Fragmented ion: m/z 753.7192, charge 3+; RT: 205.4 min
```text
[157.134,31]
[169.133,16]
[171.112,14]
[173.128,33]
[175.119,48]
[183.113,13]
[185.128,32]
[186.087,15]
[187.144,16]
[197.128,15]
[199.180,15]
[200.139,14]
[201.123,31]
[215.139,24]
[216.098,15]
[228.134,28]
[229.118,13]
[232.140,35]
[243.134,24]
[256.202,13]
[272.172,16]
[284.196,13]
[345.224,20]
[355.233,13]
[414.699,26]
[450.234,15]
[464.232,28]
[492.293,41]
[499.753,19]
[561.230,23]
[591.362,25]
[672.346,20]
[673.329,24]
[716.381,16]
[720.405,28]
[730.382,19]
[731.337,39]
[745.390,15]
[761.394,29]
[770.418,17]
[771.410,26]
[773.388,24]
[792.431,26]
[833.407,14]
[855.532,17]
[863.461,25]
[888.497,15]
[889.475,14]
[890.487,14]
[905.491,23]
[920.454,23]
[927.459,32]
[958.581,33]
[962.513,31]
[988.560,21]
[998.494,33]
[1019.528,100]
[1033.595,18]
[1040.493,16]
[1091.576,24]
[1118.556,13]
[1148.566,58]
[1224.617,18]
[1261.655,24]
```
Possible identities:
* [+57.0215]-LGMSDLGPVALEGGGQEVFLGR (0.70)
* LGMSD[+57.0215]LGPVALEGGGQEVFLGR (0.05)
* LGM[+57.0215]SDLGPVALEGGGQEVFLGR (0.05)
Neutral mass: 2258.136 Da
Fragment matches under the best match: 1019.528 y10 | 1148.566 y11 | 175.119 y1 | 492.293 y4 | 731.337 b7 | 232.140 y2 | 998.494 b10 | 185.128 internal AL | 927.459 b9 | 157.134 internal AL-CO | 201.123 internal DL-CO | 962.513 y9 | 228.134 b2 | 720.405 y6 | 591.362 y5 | 1261.655 y12 | 215.139 internal LE-CO | 243.134 internal LE | 561.230 b5 | 905.491 y8 | 345.224 y3 | 169.133 internal PV-CO | 716.381 y14(2+) | 186.087 internal GQ | 197.128 internal PV | 171.112 b1 | 200.139 a2 | 229.118 internal DL | 284.196 internal VAL

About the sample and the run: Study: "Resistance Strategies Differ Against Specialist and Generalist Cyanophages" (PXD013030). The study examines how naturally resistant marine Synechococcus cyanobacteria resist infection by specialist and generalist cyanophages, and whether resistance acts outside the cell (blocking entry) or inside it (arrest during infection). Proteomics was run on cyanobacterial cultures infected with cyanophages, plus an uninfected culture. The sample: organism: Synechococcus; treatment: cyanophage infection. Protein cleavage by trypsin. Instrument used: Q Exactive. Fragmentation used: HCD.